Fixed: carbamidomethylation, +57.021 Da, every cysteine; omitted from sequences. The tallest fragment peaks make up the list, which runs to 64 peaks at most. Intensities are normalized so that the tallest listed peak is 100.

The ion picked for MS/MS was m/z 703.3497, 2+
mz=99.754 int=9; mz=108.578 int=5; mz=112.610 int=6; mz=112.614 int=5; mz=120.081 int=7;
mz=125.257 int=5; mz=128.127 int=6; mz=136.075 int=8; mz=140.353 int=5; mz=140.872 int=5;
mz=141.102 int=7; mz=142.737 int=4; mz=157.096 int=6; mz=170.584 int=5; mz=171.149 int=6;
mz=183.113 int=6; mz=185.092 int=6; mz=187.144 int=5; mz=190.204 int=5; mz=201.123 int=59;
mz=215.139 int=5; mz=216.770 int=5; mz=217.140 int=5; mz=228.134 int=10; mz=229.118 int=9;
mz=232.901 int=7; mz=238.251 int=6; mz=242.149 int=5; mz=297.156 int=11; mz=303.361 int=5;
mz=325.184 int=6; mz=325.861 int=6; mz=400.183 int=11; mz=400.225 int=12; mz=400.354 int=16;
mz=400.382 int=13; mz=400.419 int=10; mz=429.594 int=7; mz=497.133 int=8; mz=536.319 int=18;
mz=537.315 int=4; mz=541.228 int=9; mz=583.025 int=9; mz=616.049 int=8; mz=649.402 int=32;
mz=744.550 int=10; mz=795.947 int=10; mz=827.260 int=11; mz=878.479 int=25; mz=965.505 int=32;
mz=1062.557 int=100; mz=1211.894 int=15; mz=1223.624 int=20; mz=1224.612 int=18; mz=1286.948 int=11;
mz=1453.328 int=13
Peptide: DLDPSNDLTFLR
Estimated confidence: secure, 99%
Also possible: n/a
Modifications: none | Calculated mass: 1404.6885 Da | Matched intensity: 45% | Cleavages seen: 6 of 11 | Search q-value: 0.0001 | Source protein: Dynein light chain roadblock (Q15ET8) | Species: Schistosoma mansoni
Assignments:
120.081,immonium F
157.096,internal PS-CO
185.092,internal PS
187.144,internal LT-CO
201.123,a2
215.139,internal LT
229.118,b2
536.319,y4
649.402,y5
878.479,y7
965.505,y8
1062.557,y9

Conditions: Source species: Schistosoma mansoni. The sample: material: esophageal fragment of adult worm; time: adult, 45 days after mouse infection. For digestion, trypsin was used. Instrument = Q Exactive HF.